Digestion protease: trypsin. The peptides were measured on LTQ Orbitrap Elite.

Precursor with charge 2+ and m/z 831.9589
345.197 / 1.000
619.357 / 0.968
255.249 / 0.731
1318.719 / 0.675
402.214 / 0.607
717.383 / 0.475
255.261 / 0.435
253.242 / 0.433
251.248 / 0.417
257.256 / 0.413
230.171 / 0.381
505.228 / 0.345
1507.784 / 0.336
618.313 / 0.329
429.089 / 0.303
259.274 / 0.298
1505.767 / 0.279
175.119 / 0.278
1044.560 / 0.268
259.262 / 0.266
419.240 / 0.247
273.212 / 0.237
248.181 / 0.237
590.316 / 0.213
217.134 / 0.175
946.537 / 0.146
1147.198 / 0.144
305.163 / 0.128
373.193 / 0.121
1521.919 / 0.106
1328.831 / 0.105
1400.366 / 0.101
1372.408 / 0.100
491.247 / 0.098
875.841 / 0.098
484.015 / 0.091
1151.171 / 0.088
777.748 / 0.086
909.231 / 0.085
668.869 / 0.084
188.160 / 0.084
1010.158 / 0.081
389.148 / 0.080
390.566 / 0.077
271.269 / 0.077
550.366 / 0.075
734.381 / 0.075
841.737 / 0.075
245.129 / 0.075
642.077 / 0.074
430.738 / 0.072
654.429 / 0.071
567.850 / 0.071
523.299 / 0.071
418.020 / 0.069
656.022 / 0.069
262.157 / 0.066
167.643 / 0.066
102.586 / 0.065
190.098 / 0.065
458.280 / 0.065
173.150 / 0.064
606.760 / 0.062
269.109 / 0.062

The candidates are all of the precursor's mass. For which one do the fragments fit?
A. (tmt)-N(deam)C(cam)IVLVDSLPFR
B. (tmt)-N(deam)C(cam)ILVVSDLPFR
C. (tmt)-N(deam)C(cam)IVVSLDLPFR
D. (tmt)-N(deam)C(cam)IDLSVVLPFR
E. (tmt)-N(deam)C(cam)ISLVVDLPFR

Candidate A.

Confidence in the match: 0.99
Peak labels:
m/z 175.119: y1
m/z 217.134: int(PF-CO)
m/z 230.171: intact tag
m/z 245.129: int(PF)
m/z 305.163: y2-NH3
m/z 345.197: b1
m/z 373.193: int(C(cam)IV)
m/z 402.214: y3-NH3
m/z 419.240: y3
m/z 505.228: b2
m/z 590.316: a3
m/z 618.313: b3
m/z 619.357: y5
m/z 717.383: b4
m/z 734.381: y6
m/z 946.537: y8
m/z 1044.560: b7
m/z 1318.719: y11